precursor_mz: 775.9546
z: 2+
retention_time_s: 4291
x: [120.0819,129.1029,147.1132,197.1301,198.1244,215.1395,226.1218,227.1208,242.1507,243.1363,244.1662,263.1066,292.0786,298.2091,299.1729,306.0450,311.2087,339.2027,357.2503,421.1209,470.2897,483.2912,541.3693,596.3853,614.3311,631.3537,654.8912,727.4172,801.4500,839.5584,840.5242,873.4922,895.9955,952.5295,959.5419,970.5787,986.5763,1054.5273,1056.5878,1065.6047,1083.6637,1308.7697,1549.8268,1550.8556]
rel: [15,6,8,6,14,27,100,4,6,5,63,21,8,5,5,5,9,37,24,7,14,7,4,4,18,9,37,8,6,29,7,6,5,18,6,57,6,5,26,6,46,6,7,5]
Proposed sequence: ELPQIMGQLAILPK, probability 99%
Mods: none | Formula: C71H123N17O19S | Matched intensity: 45% | Bonds covered: 7 of 13 | Measured neutral mass: 1549.895 Da | Order not shown by the fragments: E1-L2, P3-Q4, M6-L9, A10-I11
Fragment matches: 129.1029: y(1)-H2O | 147.1132: y(1) | 215.1395: a(2) | 243.1363: b(2) | 244.1662: y(2) | 299.1729: int. GQL | 339.2027: int. LPQ | 357.2503: y(3) | 541.3693: y(5) | 654.8912: y(12)++ | 970.5787: y(9) | 1083.6637: y(10) | 1308.7697: y(12)

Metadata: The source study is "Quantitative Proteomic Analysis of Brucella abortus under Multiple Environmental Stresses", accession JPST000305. The material is from Brucella abortus. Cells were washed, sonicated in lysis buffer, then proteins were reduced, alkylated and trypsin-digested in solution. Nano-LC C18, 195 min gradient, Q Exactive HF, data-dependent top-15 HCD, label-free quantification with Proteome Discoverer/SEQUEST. Sample conditions: strain: 104-M; material: cells. The digest was prepared with trypsin.